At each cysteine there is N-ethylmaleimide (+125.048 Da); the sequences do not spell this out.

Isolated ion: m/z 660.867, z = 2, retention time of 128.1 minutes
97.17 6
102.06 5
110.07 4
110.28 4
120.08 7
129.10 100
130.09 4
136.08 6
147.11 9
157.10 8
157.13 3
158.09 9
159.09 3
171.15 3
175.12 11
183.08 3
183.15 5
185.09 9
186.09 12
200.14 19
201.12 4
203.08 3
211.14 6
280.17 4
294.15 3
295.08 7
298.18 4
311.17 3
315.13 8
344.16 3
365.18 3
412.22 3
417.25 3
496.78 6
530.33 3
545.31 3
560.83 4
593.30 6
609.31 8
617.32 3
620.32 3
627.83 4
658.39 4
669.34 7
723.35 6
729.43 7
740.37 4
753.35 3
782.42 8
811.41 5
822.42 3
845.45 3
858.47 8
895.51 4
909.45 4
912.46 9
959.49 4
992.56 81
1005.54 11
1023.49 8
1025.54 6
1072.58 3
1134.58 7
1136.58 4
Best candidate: [Acetyl]-SAKPILYYAPR (0.99)
PTMs: acetylation on the N-terminus | Intensity explained: 28% | Bond coverage: 6 of 10 | Species: Drosophila melanogaster | Precursor neutral mass: 1319.719 Da
Interpreted peaks: 175.12 (y1), 669.34 (y5), 782.42 (y6), 895.51 (y7), 992.56 (y8), 496.78 (y8^2+), 560.83 (y9^2+), 158.09 (y1-NH3), 183.08 (b2-H2O), 311.17 (b3-H2O), 102.06 (a1), 136.08 (imm Y)
Looks chimeric with: SPLNSVNPFAM[Oxidation]K, charge 2, m/z 660.83; its peaks: 147.11 (y1), 185.09 (b2), 294.15 (y2), 298.18 (b3), 365.18 (y3), 412.22 (b4), 609.31 (y5), 723.35 (y6), 822.42 (y7), 909.45 (y8), 1023.49 (y9), 1136.58 (y10)

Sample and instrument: Sample from Drosophila melanogaster. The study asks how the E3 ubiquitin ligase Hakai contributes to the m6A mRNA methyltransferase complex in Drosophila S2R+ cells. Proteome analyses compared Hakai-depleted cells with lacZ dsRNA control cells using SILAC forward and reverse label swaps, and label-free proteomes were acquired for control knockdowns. The sample: strain: S2R+; material: cells; genotype: control knockdown (lacZ dsRNA). The digest was prepared with trypsin. Fragment spectra were generated by HCD and measured on Q Exactive Plus.